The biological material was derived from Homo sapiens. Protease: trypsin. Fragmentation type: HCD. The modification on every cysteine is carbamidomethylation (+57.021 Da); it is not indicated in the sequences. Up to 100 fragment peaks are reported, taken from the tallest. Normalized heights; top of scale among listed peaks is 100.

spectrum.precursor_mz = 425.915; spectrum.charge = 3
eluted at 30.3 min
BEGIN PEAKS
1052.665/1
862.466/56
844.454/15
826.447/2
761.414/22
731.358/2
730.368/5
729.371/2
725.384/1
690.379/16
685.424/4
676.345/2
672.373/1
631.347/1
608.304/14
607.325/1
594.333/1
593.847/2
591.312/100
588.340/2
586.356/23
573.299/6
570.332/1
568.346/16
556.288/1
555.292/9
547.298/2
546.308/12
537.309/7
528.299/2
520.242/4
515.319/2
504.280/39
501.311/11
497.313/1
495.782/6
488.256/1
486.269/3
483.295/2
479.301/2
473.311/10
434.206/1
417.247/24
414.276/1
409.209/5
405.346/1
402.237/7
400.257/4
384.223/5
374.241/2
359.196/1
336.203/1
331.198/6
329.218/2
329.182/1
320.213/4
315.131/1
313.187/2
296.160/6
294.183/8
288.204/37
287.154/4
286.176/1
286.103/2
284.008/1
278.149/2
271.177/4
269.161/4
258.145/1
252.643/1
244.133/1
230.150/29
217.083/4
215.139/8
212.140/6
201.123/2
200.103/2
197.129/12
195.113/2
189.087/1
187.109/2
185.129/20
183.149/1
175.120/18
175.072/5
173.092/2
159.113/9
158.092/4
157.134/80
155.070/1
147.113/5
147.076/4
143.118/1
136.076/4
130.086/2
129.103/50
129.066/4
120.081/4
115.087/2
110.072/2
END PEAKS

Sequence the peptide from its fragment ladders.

Neutral mass 1274.723 Da (precursor m/z 425.915, 3+).

y-ion series, C-terminus onward, starting at 19.018 (water plus a proton):
y1 175.120: +156.102 = R
y2 288.204: +113.084 = L/I
y3 417.247: +129.043 = E
y4 504.280: +87.033 = S
y5 591.312: +87.032 = S
y6 690.379: +99.067 = V
y7 761.414: +71.035 = A
y8 862.466: +101.052 = T
Step from the final y ion to the whole peptide (MH+): 413.26 = a gap, left open

b ladder, starting at 1.007 for a proton, read from the N-terminus:
b2 185.129: +184.122 = a gap (could be A + L/I, in either order)
b3 286.176: +101.047 = T
b4 414.276: +128.100 = K
b5 515.319: +101.043 = T
b6 586.356: +71.037 = A
b7 685.424: +99.068 = V

So far the sequence reads [gap 184.122]TKTAVSSELR, with masses in place of the unread parts. L stands for leucine or isoleucine, which have the same mass.

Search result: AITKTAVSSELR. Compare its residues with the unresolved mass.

Gap 184.122 -> AI (184.121)
The peptide's calculated mass is 1274.719 Da.

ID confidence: almost certain
Fragment matches: [(147.076, "internal SS-CO"), (157.134, "a2"), (158.092, "y1-NH3"), (159.113, "internal VS-CO"), (173.092, "internal TA"), (175.072, "internal SS"), (175.120, "y1"), (185.129, "b2"), (187.109, "internal VS"), (189.087, "internal SE-CO"), (197.129, "internal IT-H2O"), (212.140, "internal TK-H2O"), (215.139, "internal IT"), (217.083, "internal SE"), (230.150, "internal TK"), (244.133, "y4-NH3++"), (252.643, "y4++"), (258.145, "internal AVS"), (271.177, "y2-NH3"), (286.176, "b3"), (287.154, "y5-H2O++"), (288.204, "y2"), (296.160, "y5++"), (313.187, "internal TKT-H2O"), (331.198, "internal TKT"), (359.196, "internal TAVS"), (400.257, "internal KTAV"), (402.237, "y11+++"), (414.276, "b4"), (417.247, "y3"), (486.269, "y4-H2O"), (495.782, "y9++"), (497.313, "b5-H2O"), (504.280, "y4"), (515.319, "b5"), (537.309, "y10-H2O++"), (546.308, "y10++"), (568.346, "b6-H2O"), (573.299, "y5-H2O"), (586.356, "b6"), (591.312, "y5"), (593.847, "y11-H2O++"), (594.333, "y11-NH3++"), (672.373, "y6-H2O"), (685.424, "b7"), (690.379, "y6"), (761.414, "y7"), (844.454, "y8-H2O"), (862.466, "y8")]